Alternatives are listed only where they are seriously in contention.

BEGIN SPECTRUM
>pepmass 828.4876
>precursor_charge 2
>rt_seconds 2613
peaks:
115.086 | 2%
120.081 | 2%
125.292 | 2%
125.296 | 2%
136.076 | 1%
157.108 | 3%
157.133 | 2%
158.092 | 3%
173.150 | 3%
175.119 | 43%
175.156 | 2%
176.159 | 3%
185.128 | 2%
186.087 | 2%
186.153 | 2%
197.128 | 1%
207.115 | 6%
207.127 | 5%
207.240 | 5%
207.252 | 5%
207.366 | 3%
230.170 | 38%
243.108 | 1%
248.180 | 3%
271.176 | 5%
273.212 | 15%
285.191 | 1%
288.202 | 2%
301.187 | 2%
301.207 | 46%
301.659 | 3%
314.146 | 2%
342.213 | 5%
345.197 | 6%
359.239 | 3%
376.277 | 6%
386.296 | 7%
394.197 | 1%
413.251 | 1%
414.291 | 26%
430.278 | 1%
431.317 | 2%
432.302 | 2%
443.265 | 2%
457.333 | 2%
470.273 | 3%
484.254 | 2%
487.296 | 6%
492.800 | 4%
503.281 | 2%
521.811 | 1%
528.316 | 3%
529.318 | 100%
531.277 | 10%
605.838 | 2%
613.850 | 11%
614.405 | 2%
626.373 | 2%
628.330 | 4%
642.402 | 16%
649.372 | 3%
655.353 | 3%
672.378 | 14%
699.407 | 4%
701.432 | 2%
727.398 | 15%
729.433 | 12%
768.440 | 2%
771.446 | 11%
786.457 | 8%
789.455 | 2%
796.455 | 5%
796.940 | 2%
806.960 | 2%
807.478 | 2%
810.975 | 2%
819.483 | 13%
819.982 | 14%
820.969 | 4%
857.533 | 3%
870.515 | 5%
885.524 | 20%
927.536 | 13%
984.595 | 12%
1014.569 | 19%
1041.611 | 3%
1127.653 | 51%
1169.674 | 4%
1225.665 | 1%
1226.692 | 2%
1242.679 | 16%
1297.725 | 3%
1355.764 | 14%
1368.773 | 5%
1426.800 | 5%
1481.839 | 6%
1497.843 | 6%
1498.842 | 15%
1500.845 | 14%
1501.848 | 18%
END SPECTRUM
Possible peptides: {"[TMT6plex]-ALDLSGVVGQGAAIR": "99%"}
Mods: a TMT 6/10/11-plex tag on the N-terminus
Formula: C69[13C]4H127N20[15N]O22
Precursor mass error: +2.3 ppm
Explained intensity: 73%
Bond coverage: 14 of 14
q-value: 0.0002
Organism: Oceanidesulfovibrio marinus
Precursor neutral mass: 1654.961 Da
Residues the ladder does not order: none
Peaks accounted for:
- 175.119: y1 +R
- 288.202: y2 +I
- 359.239: y3 +A
- 430.278: y4 +A
- 487.296: y5 +G
- 672.378: y7 +GQ
- 771.446: y8 +V
- 870.515: y9 +V
- 927.536: y10 +G
- 1014.569: y11 +S
- 1127.653: y12 +L
- 1242.679: y13 +D
- 1355.764: y14 +L
- 301.207: b1 +[TMT6plex]-A
- 414.291: b2 +L
- 529.318: b3 +D
- 642.402: b4 +L
- 729.433: b5 +S
- 786.457: b6 +G
- 885.524: b7 +V
- 984.595: b8 +V
- 1041.611: b9 +G
- 1169.674: b10 +Q
- 1226.692: b11 +G
- 1297.725: b12 +A
- 1368.773: b13 +A
- 1481.839: b14 +I
- 157.108: y1-H2O
- 158.092: y1-NH3
- 271.176: y2-NH3
- 342.213: y3-NH3
- 413.251: y4-NH3
- 470.273: y5-NH3
- 655.353: y7-NH3
- 768.440: b6-H2O
- 273.212: a1
- 386.296: a2
- 614.405: a4
- 857.533: a7
- 819.483: parent-H2O^2+
- 157.133: int. AI-CO
- 185.128: int. AI
- 186.087: int. GQ
- 243.108: int. GQG
- 314.146: int. GQGA
- 230.170: whole tag
- 819.982: parent-H2O^2+ isotope

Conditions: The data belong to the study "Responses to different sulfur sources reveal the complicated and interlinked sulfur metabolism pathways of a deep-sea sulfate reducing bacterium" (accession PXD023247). The biological source of the sample is Oceanidesulfovibrio marinus. The sample: run type: fraction series; strain: CS1; material: cells. The sample was digested using trypsin. The instrument in this experiment was Q Exactive Plus; ions were fragmented by HCD.